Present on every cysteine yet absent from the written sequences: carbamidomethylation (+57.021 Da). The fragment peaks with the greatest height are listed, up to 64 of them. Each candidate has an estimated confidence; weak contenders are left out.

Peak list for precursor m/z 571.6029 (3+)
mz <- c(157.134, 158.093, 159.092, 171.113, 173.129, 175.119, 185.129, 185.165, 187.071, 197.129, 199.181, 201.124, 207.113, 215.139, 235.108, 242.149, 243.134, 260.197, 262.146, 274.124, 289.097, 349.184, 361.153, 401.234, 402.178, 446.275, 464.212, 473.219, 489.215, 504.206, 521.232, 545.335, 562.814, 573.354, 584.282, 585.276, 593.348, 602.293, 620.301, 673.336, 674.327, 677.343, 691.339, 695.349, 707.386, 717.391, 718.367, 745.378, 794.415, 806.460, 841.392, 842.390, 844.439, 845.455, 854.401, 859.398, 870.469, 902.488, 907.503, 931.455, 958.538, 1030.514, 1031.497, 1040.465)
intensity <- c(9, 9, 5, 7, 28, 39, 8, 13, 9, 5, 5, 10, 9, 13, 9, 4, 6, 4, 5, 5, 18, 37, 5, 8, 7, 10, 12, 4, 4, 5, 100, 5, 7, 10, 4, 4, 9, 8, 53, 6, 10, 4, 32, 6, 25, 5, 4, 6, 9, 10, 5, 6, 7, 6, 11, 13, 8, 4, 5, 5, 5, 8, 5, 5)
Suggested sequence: SLCQLAGEYAVGDSSR
Confidence: firm, 99%
Mods: only the fixed ones; Formula: C70H113N21O27S; Bond coverage: 12 of 15; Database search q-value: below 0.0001; Source protein: Angiotensin-converting enzyme (B9X255); Residues: 530-545; Stretches of unproven order: S1-L2, G7-E8
Peak assignments: 157.13 = LA-CO internal, 158.09 = y1-NH3, 171.11 = AV internal, 173.13 = a2, 175.12 = y1, 185.13 = LA internal, 187.07 = GE internal, 201.12 = b2, 207.11 = YA-CO internal, 235.11 = YA internal, 242.15 = QL internal, 274.12 = LC internal, 289.10 = CQ internal, 349.18 = y3, 361.15 = b3, 402.18 = LCQ internal, 464.21 = y4, 473.22 = CQLA internal, 489.22 = b4, 504.21 = y5-NH3, 521.23 = y5, 584.28 = b5-H2O, 585.28 = b5-NH3, 602.29 = b5, 620.30 = y6, 673.34 = b6, 691.34 = y7, 841.39 = b8-H2O, 854.40 = y8, 859.40 = b8, 1040.47 = y10

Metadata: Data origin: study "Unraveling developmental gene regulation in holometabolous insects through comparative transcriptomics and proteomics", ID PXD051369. Material from Bombyx mori was analysed. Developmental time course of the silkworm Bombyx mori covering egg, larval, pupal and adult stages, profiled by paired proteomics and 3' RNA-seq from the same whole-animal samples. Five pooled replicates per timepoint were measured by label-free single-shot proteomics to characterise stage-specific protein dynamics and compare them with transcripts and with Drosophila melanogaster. The proteins underwent trypsin digestion. Spectra from Orbitrap Exploris 480, fragmentation method HCD.